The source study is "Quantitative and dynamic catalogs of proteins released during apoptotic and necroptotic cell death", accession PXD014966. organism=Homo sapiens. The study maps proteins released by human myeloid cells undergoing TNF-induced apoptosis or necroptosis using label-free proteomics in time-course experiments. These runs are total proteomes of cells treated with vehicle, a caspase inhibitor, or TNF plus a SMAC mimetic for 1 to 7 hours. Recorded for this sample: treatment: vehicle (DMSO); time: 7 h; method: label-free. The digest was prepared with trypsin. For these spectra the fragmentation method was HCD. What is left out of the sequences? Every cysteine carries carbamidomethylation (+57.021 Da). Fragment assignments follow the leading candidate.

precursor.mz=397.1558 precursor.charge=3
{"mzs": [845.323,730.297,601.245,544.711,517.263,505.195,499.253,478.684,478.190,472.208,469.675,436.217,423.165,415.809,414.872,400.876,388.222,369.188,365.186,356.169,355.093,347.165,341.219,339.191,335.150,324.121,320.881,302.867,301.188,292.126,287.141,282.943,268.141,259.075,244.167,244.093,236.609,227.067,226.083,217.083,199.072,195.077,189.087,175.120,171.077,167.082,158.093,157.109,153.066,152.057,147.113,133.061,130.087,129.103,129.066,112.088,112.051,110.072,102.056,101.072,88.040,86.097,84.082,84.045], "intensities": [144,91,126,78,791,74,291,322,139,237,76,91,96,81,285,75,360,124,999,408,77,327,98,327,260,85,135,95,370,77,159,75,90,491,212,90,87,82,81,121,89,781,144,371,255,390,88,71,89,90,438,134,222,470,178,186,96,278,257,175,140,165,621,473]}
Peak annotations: 175.12 = y1+ +R; 335.15 = y2+ +C; 472.21 = y3+ +H; 236.61 = y3++; 730.30 = y5+ +EE; 845.32 = y6+ +D; 423.17 = y6++; 544.71 = y8++ +DQ; 217.08 = b2+ +TD; 157.11 = y1-H2O+; 158.09 = y1-NH3+; 292.13 = y4-H2O++; 478.19 = y7-H2O++; 478.68 = y7-NH3++; 199.07 = b2-H2O+; 189.09 = a2+; 84.05 = Imm-E-H2O; 88.04 = Imm-D; 101.07 = Imm-Q; 102.06 = Imm-E; 110.07 = Imm-H; 112.09 = Imm-R-NH3
ID: TDQDEEHCR [confident]
Backbone bonds with an ion: 7 of 8; Taxon: Homo sapiens; Measured neutral mass: 1188.446 Da